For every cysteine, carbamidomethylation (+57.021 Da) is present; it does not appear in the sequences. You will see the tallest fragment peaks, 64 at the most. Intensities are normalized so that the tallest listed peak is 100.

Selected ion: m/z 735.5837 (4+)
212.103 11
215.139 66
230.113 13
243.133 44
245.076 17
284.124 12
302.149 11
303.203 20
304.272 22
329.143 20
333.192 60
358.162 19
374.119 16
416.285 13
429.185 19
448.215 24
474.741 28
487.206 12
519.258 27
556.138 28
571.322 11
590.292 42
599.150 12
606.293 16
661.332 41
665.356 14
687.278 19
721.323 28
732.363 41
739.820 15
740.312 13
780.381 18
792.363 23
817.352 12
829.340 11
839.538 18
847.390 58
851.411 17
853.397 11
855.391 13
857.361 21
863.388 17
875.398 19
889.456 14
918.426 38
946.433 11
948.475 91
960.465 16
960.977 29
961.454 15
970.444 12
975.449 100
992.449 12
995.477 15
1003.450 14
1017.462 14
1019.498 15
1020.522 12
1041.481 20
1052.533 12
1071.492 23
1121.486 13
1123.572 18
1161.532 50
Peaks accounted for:
333.192 → y(2)
448.215 → y(3)
519.258 → y(4)
590.292 → y(5)
661.332 → y(6)
732.363 → y(7)
847.390 → y(8)
918.426 → y(9)
975.449 → y(10)
1161.532 → y(11)
243.133 → b(2)
358.162 → b(3)
487.206 → b(4)
687.278 → b(6)
992.449 → b(9)
739.820 → b(14)^2+
740.312 → b(7)-H2O
817.352 → b(16)-NH3^2+
215.139 → a(2)
212.103 → TQ-H2O internal
230.113 → TQ internal
245.076 → ED internal
329.143 → ADAA internal
374.119 → EDE internal
606.293 → PHTAQA internal
ID: LEDEEAAPHTAQADATQWGADAAAADWK
Confidence: 99%
Competing matches: none
Mods: none
Elemental formula: C126H183N35O47
Intensity explained: 52%
Bonds covered: 16 of 27
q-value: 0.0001
Protein match: Small ribosomal subunit protein uS2 (Q8MPF7)
Protein's organism: Toxoplasma gondii
Observed mass: 2938.306 Da
Stretches of unproven order: L1-E2, E5-A6, A7-H9, T10-D14, A15-Q17, W27-K28
Probably mixed in: TLPGSKDADADLAPADTFLER (3+, m/z 735.03): y(5) 665.356, y(6) 780.381, y(8) 948.475, b(11) 1071.492

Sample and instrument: The sample was sourced from Toxoplasma gondii GT1. Recorded for this sample: material: tachyzoites. Cleaved with trypsin. The mass spectrometer was Q Exactive.